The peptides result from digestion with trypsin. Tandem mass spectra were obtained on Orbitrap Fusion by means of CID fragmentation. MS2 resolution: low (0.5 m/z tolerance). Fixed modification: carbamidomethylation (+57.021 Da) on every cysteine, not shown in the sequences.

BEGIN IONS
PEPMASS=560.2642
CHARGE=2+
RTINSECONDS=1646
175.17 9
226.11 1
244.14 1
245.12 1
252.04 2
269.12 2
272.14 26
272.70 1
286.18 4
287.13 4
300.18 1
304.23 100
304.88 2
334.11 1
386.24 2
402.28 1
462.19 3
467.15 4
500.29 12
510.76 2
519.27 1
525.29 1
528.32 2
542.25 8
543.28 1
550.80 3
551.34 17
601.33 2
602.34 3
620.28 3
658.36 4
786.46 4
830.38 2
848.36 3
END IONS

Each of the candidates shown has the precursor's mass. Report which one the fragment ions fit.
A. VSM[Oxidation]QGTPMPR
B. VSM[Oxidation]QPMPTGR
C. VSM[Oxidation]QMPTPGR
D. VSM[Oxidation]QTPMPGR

Candidate A. The matched b and y ions number 13 for A, 7 for B, 7 for C and 7 for D.

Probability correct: 0.99
Marked peaks: 175.17 is y1 | 272.14 is y2 | 462.19 is b4 | 467.15 is y8 2+ | 500.29 is y4 | 510.76 is y9 2+ | 519.27 is b5 | 551.34 is p-H2O 2+ | 601.33 is y5 | 602.34 is b6-H2O | 620.28 is b6 | 658.36 is y6 | 786.46 is y7 | 830.38 is b8-H2O | 848.36 is b8